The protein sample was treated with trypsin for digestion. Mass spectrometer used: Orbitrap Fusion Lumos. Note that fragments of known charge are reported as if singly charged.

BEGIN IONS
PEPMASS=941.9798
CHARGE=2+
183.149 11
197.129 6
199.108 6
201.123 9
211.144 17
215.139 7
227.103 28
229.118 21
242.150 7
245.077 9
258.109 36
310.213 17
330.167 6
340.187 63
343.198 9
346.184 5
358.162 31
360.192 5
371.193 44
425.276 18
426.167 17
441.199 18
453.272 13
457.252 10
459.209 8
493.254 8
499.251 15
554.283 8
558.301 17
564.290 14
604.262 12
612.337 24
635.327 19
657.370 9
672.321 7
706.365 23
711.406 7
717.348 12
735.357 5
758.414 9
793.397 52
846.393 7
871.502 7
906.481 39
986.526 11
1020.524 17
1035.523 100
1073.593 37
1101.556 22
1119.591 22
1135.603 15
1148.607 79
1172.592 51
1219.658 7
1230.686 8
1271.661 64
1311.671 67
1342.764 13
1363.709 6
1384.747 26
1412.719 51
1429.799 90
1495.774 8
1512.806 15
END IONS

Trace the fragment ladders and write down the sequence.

The 2+ precursor at m/z 941.9798 corresponds to a neutral mass of 1881.945 Da.

With water plus a proton (19.018) as the starting point, the y ladder from the C-terminus reads:
y ion 346.184: +327.166 = a gap, not read here
y ion 493.254: +147.070 = F
y ion 564.290: +71.036 = A
y ion 635.327: +71.037 = A
y ion 706.365: +71.038 = A
y ion 793.397: +87.032 = S
y ion 906.481: +113.084 = L/I
y ion 1035.523: +129.042 = E
y ion 1148.607: +113.084 = L/I
y ion 1311.671: +163.064 = Y
y ion 1412.719: +101.048 = T
From the last y ion up to MH+: 470.23 = a gap, not read here

b series (read from the N-terminus; start 1.007, a proton):
b2 229.118: +228.111 = a mass that would fit D + L/I, or E + V, or M + P
b3 358.162: +129.044 = E
b ion 735.357: +377.195 = a gap, not read here

Between the cleavages of b 358.162 and y 1412.719, by the precursor mass: 113.08 = L/I

Partial sequence: [gap 228.111]ELTYLELSAAAF[gap 327.166]. Read L as L or I.

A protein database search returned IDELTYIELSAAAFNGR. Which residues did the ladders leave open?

- ID: calculated 228.111, observed 228.111
- NGR: calculated 327.166, observed 327.166
Whole peptide: calculated 1881.947 Da, measured 1881.945.

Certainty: near certain, 99%
Fragment matches:
* 1035.523 = y10
* 1148.607 = y11
* 1311.671 = y12
* 793.397 = y8
* 1412.719 = y13
* 906.481 = y9
* 358.162 = b3
* 706.365 = y7
* 229.118 = b2
* 635.327 = y6
* 564.290 = y5
* 717.348 = b6-H2O
* 343.198 = int LSAA
* 201.123 = a2
* 493.254 = y4
* 554.283 = b5-H2O
* 459.209 = int DELT
* 330.167 = a3
* 735.357 = b6
* 346.184 = y3